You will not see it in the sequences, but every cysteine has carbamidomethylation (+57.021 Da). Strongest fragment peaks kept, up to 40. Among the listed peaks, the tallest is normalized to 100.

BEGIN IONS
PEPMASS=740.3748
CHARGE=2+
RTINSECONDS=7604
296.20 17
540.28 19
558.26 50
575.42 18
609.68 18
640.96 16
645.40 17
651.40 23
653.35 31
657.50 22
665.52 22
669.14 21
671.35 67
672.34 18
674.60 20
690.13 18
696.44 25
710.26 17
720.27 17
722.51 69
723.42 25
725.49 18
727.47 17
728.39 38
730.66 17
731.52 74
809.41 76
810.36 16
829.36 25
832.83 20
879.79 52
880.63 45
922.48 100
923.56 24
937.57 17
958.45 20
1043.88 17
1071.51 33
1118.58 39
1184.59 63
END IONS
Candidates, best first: {"EMTPVLGTEIINY": "99%"}
Modifications: none | Theoretical neutral mass: 1478.7327 Da | Mass error: +1.6 ppm | Share of listed intensity explained: 59% | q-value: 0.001 | Protein match: Gephyrin (GPHN, Q9NQX3) | Position in protein: 335-347 | Precursor neutral mass: 1478.735 Da | Order taken from the database: E1-T3, P4-V5, N12-Y13
Matched peaks:
m/z 296.20: y2
m/z 651.40: y5
m/z 809.41: y7
m/z 922.48: y8
m/z 1118.58: y10
m/z 558.26: b5
m/z 671.35: b6
m/z 728.39: b7
m/z 829.36: b8
m/z 958.45: b9
m/z 1071.51: b10
m/z 1184.59: b11
m/z 540.28: b5-H2O
m/z 653.35: b6-H2O
m/z 710.26: b7-H2O
m/z 731.52: p-H2O++
m/z 672.34: b6 isotope
m/z 810.36: y7 isotope
m/z 923.56: y8 isotope

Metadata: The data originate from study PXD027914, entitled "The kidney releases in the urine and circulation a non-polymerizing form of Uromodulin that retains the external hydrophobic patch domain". Source species: Homo sapiens. Experimental condition: method: Orbitrap Fusion Lumos, chymotrypsin digest, CID. The sample was digested using chymotrypsin. These are CID spectra. Fragment masses are of low resolution, good to about 0.5 m/z.